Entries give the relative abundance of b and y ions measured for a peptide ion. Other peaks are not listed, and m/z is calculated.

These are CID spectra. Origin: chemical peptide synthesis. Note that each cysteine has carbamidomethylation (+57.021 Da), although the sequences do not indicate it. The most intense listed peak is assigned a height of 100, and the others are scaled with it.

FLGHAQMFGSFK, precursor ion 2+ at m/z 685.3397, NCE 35
261.16; 4 = b2
294.18; 7 = y2
318.18; 2 = b3
327.67; 4 = b6++
381.21; 3 = y3
393.19; 2 = b7++
438.23; 11 = y4
455.24; 14 = b4
458.22; 2 = y8++
495.24; 2 = b9++
526.28; 43 = b5
526.75; 43 = y9++
555.26; 100 = y10++
585.30; 24 = y5
611.81; 25 = y11++
612.29; 25 = b11++
654.34; 33 = b6
716.34; 19 = y6
785.38; 7 = b7
844.40; 32 = y7
915.44; 62 = y8
932.44; 13 = b8
989.47; 4 = b9
1052.50; 7 = y9
1076.50; 6 = b10
1109.52; 48 = y10
1222.60; 17 = y11
1223.57; 14 = b11

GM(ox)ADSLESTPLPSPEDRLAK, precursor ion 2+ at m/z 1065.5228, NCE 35
331.23; 1 = y3
391.13; 2 = b4
478.16; 1 = b5
487.34; 20 = y4
563.32; 1 = y10++
591.24; 2 = b6
602.36; 13 = y5
611.84; 4 = y11++
662.37; 2 = y12++
705.88; 2 = y13++
720.29; 6 = b7
731.40; 2 = y6
770.40; 5 = y14++
807.32; 2 = b8
828.46; 24 = y7
870.46; 100 = y16++
900.41; 3 = b17++
908.37; 7 = b9
915.49; 7 = y8
956.95; 2 = b18++
963.49; 16 = y18++
1005.42; 3 = b10
1012.54; 80 = y9
1118.50; 7 = b11
1125.63; 5 = y10
1215.56; 1 = b12
1222.68; 93 = y11
1302.59; 3 = b13
1323.73; 17 = y12
1399.64; 1 = b14
1410.76; 30 = y13
1528.68; 3 = b15
1539.80; 10 = y14
1643.71; 7 = b16
1652.89; 2 = y15
1739.92; 3 = y16
1799.81; 1 = b17
1854.94; 1 = y17
1912.90; 1 = b18
1925.98; 1 = y18
1983.93; 2 = b19

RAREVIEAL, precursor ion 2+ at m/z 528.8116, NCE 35
203.14; 4 = y2
228.15; 1 = b2
257.15; 10 = b4++
306.68; 8 = b5++
332.18; 1 = y3
363.22; 12 = b6++
384.25; 8 = b3
415.24; 1 = y7++
427.75; 100 = b7++
445.27; 1 = y4
463.26; 21 = b8++
513.29; 1 = b4
544.33; 1 = y5
612.36; 1 = b5
673.38; 1 = y6
725.44; 1 = b6
829.48; 1 = y7
854.48; 1 = b7
900.51; 4 = y8
925.52; 1 = b8

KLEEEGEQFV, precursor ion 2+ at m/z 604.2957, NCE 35
242.19; 1 = b2
265.15; 23 = y2
315.16; 2 = b5++
371.23; 7 = b3
393.21; 5 = y3
408.19; 1 = b7++
472.22; 12 = b8++
500.27; 11 = b4
522.26; 1 = y4
545.76; 100 = b9++
579.28; 6 = y5
629.31; 13 = b5
686.34; 3 = b6
708.32; 6 = y6
815.38; 19 = b7
837.36; 7 = y7
943.44; 61 = b8
966.41; 2 = y8
1079.49; 1 = y9
1090.51; 16 = b9

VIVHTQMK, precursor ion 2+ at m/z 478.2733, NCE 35
147.11; 1 = y1
213.16; 28 = b2
225.15; 1 = b4++
254.13; 1 = y4++
278.15; 3 = y2
312.23; 6 = b3
322.66; 12 = y5++
339.70; 1 = b6++
372.20; 75 = y6++
406.21; 3 = y3
428.74; 21 = y7++
449.29; 10 = b4
507.26; 26 = y4
550.33; 3 = b5
644.32; 53 = y5
678.39; 4 = b6
743.39; 100 = y6
809.43; 10 = b7
856.47; 3 = y7

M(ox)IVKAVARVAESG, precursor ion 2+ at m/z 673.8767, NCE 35
261.13; 17 = b2
292.11; 3 = y3
345.18; 1 = y7++
360.20; 36 = b3
363.15; 2 = y4
365.22; 1 = b7++
430.24; 1 = y9++
443.27; 6 = b8++
462.22; 3 = y5
488.29; 5 = b4
492.80; 7 = b9++
494.28; 18 = y10++
528.32; 15 = b10++
543.82; 32 = y11++
559.33; 45 = b5
592.84; 56 = b11++
600.36; 4 = y12++
618.32; 16 = y6
636.36; 34 = b12++
658.40; 9 = b6
689.36; 37 = y7
729.43; 3 = b7
788.43; 47 = y8
859.46; 100 = y9
885.53; 7 = b8
984.60; 4 = b9
987.56; 64 = y10
1055.64; 3 = b10
1086.63; 26 = y11
1184.68; 1 = b11
1199.71; 1 = y12